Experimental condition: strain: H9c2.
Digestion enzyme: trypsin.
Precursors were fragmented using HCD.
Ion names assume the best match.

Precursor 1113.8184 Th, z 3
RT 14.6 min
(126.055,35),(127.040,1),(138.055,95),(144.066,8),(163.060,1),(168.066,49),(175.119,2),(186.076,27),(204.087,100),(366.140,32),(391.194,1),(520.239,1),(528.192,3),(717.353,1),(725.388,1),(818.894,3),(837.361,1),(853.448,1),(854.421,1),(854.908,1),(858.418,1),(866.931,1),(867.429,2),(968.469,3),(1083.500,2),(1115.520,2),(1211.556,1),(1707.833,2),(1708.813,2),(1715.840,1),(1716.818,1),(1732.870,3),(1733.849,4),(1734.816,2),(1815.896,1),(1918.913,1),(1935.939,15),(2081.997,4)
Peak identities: oxonium HexNAc fragment = 138.055; oxonium HexNAc fragment = 144.066; oxonium HexNAc-2H2O = 168.066; y1 = 175.119; oxonium HexNAc-H2O = 186.076; oxonium HexNAc = 204.087; oxonium HexHexNAc = 366.140; y3 = 391.194; y4 = 520.239; oxonium Hex2HexNAc = 528.192; y12^2 = 717.353; b7 = 725.388; b8 = 853.448; Y0^2 = 866.931; Y0^2+i = 867.429; Y1^2 = 968.469; Y0 = 1732.870; Y1 = 1935.939; Y1+Fuc = 2081.997
Peptide: LDAPTNLQFVN[+1606.5867]ETDR (90%)
PTMs: an N-glycan of composition HexNAc4Hex4Fuc1 on N11
Mass error: +1.2 ppm
Order not fixed by the main ion series: L1-A3, P4-L7, F9-N11, T13-D14